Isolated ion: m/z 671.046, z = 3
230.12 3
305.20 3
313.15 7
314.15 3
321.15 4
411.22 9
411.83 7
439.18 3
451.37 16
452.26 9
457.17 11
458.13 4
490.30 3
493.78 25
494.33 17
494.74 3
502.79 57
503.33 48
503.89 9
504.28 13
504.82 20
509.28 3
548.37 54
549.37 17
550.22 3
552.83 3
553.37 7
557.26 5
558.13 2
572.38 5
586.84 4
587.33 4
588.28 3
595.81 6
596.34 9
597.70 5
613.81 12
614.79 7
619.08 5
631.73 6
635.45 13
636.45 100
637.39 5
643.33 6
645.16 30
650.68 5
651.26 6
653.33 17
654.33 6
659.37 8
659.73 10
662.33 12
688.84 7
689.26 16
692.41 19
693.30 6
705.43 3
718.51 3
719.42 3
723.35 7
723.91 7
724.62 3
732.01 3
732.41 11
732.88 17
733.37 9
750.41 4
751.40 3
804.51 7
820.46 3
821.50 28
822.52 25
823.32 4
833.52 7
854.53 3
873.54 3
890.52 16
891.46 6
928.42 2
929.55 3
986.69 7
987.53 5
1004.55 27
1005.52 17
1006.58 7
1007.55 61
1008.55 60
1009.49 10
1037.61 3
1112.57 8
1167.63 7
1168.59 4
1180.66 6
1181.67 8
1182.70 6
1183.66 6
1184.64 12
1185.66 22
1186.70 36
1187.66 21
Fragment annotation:
- y1+, 451.37
- y2+, 548.37
- y3+, 635.45
- y4+, 692.41
- y5+, 820.46
- y7+, 1004.55
- y7++, 502.79
- y8++, 595.81
- b5+, 750.41
- b6+, 821.50
- b7+, 1007.55
- b8++, 552.83
- b11++, 689.26
- b12++, 732.88
- y6-NH3+, 890.52
- y7-H2O++, 493.78
- b6++ or y5++, 411.22
- y2+ M+1, 549.37
- y4+ M+1, 693.30
- y6-NH3+ M+1, 891.46
- y7+ M+1, 1005.52
Assignment: [TMTpro]-VAGFAAWPSQGSPK[TMTpro] (high)
Intensity explained: 35% | Cleavages seen: 9 of 13 | Protein: DUF2252 domain-containing protein (KY5_4104, A0A291QBX7) | Position in protein: 34-47 | Protein's organism: Streptomyces formicae

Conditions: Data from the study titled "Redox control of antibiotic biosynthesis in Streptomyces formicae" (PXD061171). The sample was sourced from Streptomyces formicae. Sample conditions: material: whole-cell biomass; medium: SFM agar; time: 5 days growth. Proteins were cut into peptides with trypsin. The measurements used Orbitrap Eclipse as the mass spectrometer and CID for fragmentation. Expect fragment mass errors of up to 0.5 m/z.